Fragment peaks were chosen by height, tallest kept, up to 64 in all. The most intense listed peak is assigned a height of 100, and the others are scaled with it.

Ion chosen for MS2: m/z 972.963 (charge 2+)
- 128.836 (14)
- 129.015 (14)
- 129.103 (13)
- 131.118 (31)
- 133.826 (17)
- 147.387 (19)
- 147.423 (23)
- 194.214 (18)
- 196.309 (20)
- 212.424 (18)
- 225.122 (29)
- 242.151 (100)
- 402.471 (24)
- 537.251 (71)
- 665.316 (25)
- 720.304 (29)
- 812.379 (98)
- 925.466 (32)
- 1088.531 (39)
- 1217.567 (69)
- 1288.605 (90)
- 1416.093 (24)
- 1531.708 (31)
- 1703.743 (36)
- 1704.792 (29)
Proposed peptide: LQTADQAEYLFQTSDSK
Posterior probability: 99%
Modifications: none; Molecular formula: C84H129N21O32; Theoretical neutral mass: 1943.9113 Da; Intensity explained: 65%; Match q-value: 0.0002; Neutral mass: 1943.911 Da; Residues whose order the peaks leave open: L1-Q2, T3-A4, D5-Q6, T13-K17
Assigned peaks: y5 at 537.251 | y6 +Q at 665.316 | y7 +F at 812.379 | y8 +L at 925.466 | y9 +Y at 1088.531 | y10 +E at 1217.567 | y11 +A at 1288.605 | y13 +DQ at 1531.708 | b2 +LQ at 242.151 | y1-H2O at 129.103 | b2-NH3 at 225.122

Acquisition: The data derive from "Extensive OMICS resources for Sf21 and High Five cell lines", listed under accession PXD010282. Organisms in this study: Spodoptera frugiperda and Trichoplusia ni. Conditions of this sample: strain: High Five; material: cells; extract: tryptic peptides, high pH reversed-phase prefractionated; method: MaxQuant Andromeda peak list, HCD FTMS. Digest: trypsin. Multiply charged fragments may be listed at their singly charged m/z, since the data were charge-deconvoluted.